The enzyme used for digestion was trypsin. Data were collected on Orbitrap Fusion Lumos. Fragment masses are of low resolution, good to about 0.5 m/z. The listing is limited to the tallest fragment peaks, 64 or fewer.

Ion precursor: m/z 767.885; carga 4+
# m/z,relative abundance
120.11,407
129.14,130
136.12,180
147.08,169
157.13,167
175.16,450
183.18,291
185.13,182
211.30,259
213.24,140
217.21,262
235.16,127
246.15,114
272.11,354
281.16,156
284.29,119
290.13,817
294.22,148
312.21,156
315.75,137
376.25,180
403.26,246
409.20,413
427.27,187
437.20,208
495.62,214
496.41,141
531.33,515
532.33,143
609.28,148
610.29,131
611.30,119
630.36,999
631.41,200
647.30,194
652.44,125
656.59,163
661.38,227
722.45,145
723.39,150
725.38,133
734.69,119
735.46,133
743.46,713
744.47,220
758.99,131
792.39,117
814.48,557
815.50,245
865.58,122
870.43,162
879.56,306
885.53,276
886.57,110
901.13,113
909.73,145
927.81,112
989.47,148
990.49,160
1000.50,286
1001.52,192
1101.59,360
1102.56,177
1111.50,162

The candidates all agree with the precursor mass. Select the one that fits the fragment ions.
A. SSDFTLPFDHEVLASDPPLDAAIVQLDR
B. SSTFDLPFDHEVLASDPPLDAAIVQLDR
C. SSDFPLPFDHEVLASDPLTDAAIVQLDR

Option: C; peptide: SSDFPLPFDHEVLASDPLTDAAIVQLDR. Matching the b and y ions to the spectrum gives 13 for A, 12 for B and 16 for C.

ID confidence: 99%
Annotated peaks:
175.16 y(1)
403.26 y(3)
531.33 y(4)
630.36 y(5)
315.75 y(5)++
743.46 y(6)
814.48 y(7)
885.53 y(8)
1000.50 y(9)
1101.59 y(10)
656.59 y(12)++
437.20 b(4)
647.30 b(6)
879.56 b(16)++
870.43 b(16)-H2O++
147.08 a(2)
409.20 a(4)
157.13 y(1)-H2O or b(2)-H2O
272.11 b(3)-H2O or y(2)-H2O
290.13 y(2) or b(3)
120.11 imm(F)
532.33 y(4) isotope
631.41 y(5) isotope
744.47 y(6) isotope
815.50 y(7) isotope
886.57 y(8) isotope
1001.52 y(9) isotope
1102.56 y(10) isotope